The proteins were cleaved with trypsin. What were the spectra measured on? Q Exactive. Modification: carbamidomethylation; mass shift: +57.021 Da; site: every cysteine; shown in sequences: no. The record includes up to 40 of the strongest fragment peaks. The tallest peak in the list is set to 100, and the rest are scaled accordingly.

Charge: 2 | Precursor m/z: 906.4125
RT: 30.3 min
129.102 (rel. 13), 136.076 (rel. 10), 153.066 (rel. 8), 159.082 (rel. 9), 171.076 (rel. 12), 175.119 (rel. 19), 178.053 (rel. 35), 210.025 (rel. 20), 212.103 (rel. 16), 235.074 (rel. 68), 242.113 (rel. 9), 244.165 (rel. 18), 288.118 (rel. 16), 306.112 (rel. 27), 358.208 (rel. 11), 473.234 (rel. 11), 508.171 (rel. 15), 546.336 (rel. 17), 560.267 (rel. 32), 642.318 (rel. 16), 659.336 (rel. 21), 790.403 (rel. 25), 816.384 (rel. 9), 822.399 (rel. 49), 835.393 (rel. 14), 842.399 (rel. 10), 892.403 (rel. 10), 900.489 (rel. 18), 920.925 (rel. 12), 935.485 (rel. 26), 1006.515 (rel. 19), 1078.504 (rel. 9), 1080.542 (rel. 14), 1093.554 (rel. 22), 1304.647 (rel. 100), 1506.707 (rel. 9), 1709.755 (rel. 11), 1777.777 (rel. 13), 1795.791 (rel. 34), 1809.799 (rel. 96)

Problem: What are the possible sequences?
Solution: M[Oxidation]SASDPNSAIYVSDNPK
Estimated probability: 0.99

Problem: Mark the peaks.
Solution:
1304.65: y(12)
235.07: b(2)
822.40: y(7)
560.27: y(5)
306.11: b(3)
935.49: y(8)
1093.55: y(10)
659.34: y(6)
1006.52: y(9)
244.17: y(2)
212.10: internal-PN
508.17: b(5)
129.10: y(1)-H2O
171.08: b(2)-CH4SO
473.23: y(4)
358.21: y(3)
136.08: imm(Y)
242.11: b(3)-CH4SO
1506.71: y(14)

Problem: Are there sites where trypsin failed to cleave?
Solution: Count: 0.

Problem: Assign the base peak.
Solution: m/z 1304.647: y(12), the last 12 residues (PNSAIYVSDNPK), charge 1+.